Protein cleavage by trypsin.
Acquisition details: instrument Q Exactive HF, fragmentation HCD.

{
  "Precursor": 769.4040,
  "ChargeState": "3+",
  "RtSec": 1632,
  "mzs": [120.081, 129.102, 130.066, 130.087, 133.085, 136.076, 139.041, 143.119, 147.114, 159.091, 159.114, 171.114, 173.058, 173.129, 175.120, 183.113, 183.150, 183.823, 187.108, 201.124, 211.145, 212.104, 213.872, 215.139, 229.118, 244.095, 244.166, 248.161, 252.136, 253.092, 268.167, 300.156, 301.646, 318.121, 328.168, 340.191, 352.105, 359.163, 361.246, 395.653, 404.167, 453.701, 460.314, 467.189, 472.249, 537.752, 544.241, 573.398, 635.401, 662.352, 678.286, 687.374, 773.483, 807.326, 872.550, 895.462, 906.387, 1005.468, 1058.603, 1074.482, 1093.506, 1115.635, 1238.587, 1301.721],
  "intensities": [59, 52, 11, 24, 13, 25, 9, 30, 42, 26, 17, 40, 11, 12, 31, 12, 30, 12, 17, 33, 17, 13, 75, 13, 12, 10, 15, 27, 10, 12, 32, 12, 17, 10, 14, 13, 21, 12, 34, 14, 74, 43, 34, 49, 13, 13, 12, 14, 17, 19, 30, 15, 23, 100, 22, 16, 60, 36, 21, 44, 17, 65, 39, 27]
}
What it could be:
#1 HDVDPNEVVSVGDAVEALVLTK (high)
Mods: none
Chemical formula: C100H164N26O36
Intensity explained: 63%
Cleavages seen: 15 of 21
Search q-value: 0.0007
Order not shown by the fragments: H1-D2, V3-D4, P5-N6, S10-V11, D13-A14, E16-A17
Peaks accounted for: y1-H2O+ at 129.10, y1-NH3+ at 130.09, int AV-CO at 143.12, y1+ at 147.11, int VS-CO at 159.11, int AV at 171.11, int GD at 173.06, int VS at 187.11, int EV-CO at 201.12, int PN at 212.10, int LT at 215.14, int EV at 229.12, int NE at 244.10, y2+ at 248.16, b2+ at 253.09, int AVE at 300.16, y3+ at 361.25, b7-NH3++ at 395.65, b7++ at 404.17, b8++ at 453.70, y4+ at 460.31, b4+ at 467.19, b10-H2O++ at 537.75, y5+ at 573.40, b6+ at 678.29, y7+ at 773.48, b7+ at 807.33, y8+ at 872.55, b8+ at 906.39, b9+ at 1005.47, y10+ at 1058.60, b10-H2O+ at 1074.48, y11+ at 1115.64, y13+ at 1301.72